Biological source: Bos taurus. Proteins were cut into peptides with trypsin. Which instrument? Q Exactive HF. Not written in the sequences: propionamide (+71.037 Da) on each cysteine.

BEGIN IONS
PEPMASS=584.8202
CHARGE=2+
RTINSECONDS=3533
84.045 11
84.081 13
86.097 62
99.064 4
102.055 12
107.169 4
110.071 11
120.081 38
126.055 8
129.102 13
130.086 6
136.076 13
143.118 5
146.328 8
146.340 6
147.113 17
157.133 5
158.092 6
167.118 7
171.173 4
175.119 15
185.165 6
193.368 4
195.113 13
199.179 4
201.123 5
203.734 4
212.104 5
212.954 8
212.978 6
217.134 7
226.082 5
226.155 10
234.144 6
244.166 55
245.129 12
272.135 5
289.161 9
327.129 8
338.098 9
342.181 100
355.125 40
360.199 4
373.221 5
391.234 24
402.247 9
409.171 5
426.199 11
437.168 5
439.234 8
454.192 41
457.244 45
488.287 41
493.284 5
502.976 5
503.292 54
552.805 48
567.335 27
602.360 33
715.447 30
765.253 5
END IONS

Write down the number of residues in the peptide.
Peptide length = 10 residues.

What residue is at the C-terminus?
Arginine, R.

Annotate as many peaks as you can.
y1+ at 175.119, y2+ at 289.161, y3+ at 402.247, y4+ at 503.292, y5+ at 602.360, y6+ at 715.447, b2+ at 226.082, b3+ at 355.125, b4+ at 454.192, y1-NH3+ at 158.092, y2-NH3+ at 272.135, b3-NH3+ at 338.098, b4-NH3+ at 437.168, a1+ at 84.045, a3+ at 327.129, a4+ at 426.199, L/I immonium at 86.097, E immonium at 102.055

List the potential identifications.
  (pyro)-QNEVLVTINR | 99%

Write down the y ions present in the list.
y1, y2, y3, y4, y5 and y6.